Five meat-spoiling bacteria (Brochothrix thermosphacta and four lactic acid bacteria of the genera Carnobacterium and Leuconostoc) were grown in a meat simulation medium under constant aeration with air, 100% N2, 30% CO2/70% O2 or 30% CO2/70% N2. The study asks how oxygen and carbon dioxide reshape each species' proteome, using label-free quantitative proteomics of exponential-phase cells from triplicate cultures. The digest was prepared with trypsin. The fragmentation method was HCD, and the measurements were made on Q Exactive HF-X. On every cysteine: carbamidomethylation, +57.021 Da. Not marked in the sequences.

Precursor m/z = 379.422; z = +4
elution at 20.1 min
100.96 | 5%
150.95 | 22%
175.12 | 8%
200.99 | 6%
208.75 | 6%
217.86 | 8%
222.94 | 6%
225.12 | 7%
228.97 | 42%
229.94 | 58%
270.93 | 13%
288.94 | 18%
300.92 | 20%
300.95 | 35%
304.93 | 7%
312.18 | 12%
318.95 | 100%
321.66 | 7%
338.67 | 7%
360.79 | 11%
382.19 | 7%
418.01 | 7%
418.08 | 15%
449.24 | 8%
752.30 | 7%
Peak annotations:
y1 175.12
y3²⁺ 225.12
y2 312.18
y6²⁺ 382.19
y3 449.24
b6 752.30
Plausible peptides: {"QM(ox)TEM(ox)VNAEHHR": "90%"}
Modified residues: oxidation on M2 and oxidation on M5
Formula: C59H95N21O22S2
Theoretical neutral mass: 1513.6402 Da
Protein match: DAK2 domain-containing protein (RAK27_17205, A0AAW9K3M9)
Location: 219-230
Measured neutral mass: 1513.659 Da